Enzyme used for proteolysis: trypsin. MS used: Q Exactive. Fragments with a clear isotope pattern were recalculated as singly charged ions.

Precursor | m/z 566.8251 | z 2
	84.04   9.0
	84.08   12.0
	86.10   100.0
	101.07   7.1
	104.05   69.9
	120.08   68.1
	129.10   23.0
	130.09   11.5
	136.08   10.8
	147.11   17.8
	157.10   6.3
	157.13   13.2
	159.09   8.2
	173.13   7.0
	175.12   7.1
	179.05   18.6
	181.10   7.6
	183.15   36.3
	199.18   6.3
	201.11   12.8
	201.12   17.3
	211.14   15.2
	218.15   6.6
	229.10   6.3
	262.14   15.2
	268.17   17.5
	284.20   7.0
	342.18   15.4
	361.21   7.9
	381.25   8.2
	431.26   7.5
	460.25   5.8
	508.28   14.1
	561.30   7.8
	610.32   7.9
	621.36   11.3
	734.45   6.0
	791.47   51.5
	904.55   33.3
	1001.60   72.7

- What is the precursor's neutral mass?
  Multiplying (m/z − 1.00728) by 2 gives a neutral mass of 1131.636 Da.

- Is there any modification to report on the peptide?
  No.

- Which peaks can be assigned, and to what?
  y1+ +K at 147.11, y2+ +D at 262.14, y3+ +V at 361.21, y4+ +F at 508.28, y5+ +L at 621.36, y6+ +L at 734.45, y7+ +G at 791.47, y8+ +L at 904.55, y9+ +P at 1001.60, b2+ +MP at 229.10, b3+ +L at 342.18, y1-H2O+ at 129.10, y1-NH3+ at 130.09, a2+ at 201.11, int. PL-CO at 183.15, int. PL at 211.14, int. PLG at 268.17, int. LGL at 284.20, int. PLGL at 381.25, int. GLLF at 431.26, imm K-NH3 at 84.08, imm L/I at 86.10, imm M at 104.05, imm F at 120.08

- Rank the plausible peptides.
  MPLGLLFVDK, probability 99%

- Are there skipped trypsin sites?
  Missed cleavages: none.

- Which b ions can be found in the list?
  b2 and b3.

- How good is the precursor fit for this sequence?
  The mass error is -0.5 ppm, as the calculated m/z is 566.8254.

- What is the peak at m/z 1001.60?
  m/z 1001.60, ion y9+, the last 9 residues (PLGLLFVDK), charge 1+.